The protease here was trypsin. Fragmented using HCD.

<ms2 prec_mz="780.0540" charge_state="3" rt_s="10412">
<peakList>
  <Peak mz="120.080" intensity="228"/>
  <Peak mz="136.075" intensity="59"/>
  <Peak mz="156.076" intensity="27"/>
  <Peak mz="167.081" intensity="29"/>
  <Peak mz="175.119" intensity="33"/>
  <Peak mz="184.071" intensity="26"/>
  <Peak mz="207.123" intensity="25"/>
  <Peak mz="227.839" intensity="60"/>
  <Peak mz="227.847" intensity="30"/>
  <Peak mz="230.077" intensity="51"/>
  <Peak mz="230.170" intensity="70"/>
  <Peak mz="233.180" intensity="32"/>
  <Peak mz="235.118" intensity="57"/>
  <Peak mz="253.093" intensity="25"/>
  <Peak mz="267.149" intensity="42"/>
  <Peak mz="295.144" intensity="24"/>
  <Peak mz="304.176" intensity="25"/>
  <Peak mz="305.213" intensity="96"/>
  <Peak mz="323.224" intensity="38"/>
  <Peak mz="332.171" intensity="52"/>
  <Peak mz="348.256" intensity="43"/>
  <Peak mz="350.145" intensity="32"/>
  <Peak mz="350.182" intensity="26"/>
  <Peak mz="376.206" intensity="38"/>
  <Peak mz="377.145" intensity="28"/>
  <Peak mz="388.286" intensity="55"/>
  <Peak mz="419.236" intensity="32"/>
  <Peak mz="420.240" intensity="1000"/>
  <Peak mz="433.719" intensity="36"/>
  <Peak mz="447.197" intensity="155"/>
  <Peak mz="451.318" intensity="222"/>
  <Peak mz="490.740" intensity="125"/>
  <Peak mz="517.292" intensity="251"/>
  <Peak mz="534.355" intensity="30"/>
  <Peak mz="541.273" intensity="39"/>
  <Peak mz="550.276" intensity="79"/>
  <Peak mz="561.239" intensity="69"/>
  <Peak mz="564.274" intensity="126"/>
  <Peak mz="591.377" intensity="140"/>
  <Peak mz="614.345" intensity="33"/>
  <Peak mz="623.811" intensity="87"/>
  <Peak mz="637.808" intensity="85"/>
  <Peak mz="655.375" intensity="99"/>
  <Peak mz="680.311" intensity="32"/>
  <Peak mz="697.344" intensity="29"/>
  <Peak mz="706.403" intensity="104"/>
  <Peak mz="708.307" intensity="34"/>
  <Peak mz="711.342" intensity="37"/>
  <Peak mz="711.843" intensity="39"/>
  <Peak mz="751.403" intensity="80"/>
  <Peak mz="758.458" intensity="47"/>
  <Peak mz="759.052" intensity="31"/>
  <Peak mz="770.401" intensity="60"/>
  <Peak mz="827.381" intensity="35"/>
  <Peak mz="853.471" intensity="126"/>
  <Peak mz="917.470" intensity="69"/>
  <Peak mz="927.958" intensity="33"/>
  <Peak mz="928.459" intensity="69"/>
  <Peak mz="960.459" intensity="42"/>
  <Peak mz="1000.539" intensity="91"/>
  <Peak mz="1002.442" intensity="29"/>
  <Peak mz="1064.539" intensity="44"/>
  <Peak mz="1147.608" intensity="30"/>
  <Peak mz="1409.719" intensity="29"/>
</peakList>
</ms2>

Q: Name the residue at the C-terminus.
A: That is lysine (K).

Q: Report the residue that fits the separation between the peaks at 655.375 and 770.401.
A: Observed difference: 115.026. Matching residue: aspartate (D). Residue mass: 115.027.

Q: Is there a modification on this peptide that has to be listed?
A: Yes, the peptide is modified: a TMTpro tag on the N-terminus, deamidation on N5, oxidation on M13 and a TMTpro tag on K14.

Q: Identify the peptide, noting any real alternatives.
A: (tmtpro)-DPPHN(deam)NFFFFDGM(ox)K(tmtpro)
Conf.: 0.85
Alternatives: (tmtpro)-DPPHNN(deam)FFFFDGM(ox)K(tmtpro) - 0.10
Localization is not certain.

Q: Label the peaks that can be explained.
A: 420.24 b1; 517.29 b2; 120.08 imm(F); 451.32 y1; 447.20 internal PPHN(deam); 591.38 y3-CH4SO; 564.27 b7(2+); 853.47 y5-CH4SO; 490.74 b6(2+); 706.40 y4-CH4SO; 655.38 y3; 305.21 cleaved tag; 1000.54 y6-CH4SO; 637.81 b8(2+); 751.40 b4; 561.24 internal PPHN(deam)N; 917.47 y5; 770.40 y4; 235.12 internal PH; 332.17 internal PPH; 230.08 internal N(deam)N; 1064.54 y6; 267.15 internal FF-CO; 711.84 b9(2+)+i; 376.21 b4(2+); 711.34 b9(2+); 433.72 b5(2+); 708.31 internal PPHN(deam)NF; 614.35 b3; 350.15 internal PHN(deam); 1147.61 y7-CH4SO; 534.36 y2-CH4SO; 377.15 internal N(deam)NF; 253.09 internal HN(deam); 207.12 internal PH-CO; 295.14 internal FF

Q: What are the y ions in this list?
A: y1, y3, y4, y5 and y6.

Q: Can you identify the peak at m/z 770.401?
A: m/z 770.401 corresponds to y4, i.e. the last 4 residues (DGMK), charge 1+.